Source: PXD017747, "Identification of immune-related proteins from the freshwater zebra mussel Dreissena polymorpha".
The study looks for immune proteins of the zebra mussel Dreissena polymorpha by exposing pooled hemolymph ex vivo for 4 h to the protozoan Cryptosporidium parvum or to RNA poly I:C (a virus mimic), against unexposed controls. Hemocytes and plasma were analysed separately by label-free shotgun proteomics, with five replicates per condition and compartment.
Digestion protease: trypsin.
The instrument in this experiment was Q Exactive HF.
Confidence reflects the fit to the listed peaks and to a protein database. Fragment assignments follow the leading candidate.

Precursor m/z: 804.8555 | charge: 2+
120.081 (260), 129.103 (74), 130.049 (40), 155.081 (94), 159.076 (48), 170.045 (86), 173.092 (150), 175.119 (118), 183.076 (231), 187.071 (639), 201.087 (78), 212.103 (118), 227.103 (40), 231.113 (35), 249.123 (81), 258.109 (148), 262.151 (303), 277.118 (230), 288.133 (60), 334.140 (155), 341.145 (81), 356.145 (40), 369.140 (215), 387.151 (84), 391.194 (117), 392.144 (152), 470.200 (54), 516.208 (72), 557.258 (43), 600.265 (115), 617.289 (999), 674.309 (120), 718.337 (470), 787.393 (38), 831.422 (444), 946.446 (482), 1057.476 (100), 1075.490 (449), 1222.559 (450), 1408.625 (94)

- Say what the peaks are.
  immonium F = 120.081, internal GE-CO = 159.076, a2 = 173.092, y1 = 175.119, b2-H2O = 183.076, internal GE = 187.071, b2 = 201.087, internal PE = 227.103, internal EF-CO = 249.123, b3 = 258.109, y2 = 262.151, internal EF = 277.118, internal GEF = 334.140, internal PEE = 356.145, b4-H2O = 369.140, b4 = 387.151, y3 = 391.194, internal FED = 392.144, b5-H2O = 516.208, y5-NH3 = 600.265, y5 = 617.289, y6 = 718.337, y7 = 831.422, y8 = 946.446, y9-H2O = 1057.476, y9 = 1075.490, y10 = 1222.559, y12 = 1408.625

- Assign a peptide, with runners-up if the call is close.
  EAGEFEDLTPEESR (99%)

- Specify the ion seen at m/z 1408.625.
  The peak at m/z 1408.625 is the ion y12, which here means the last 12 residues (GEFEDLTPEESR), charge 1+.

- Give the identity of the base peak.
  Peak m/z 617.289 -> y5: the last 5 residues (PEESR), charge 1+.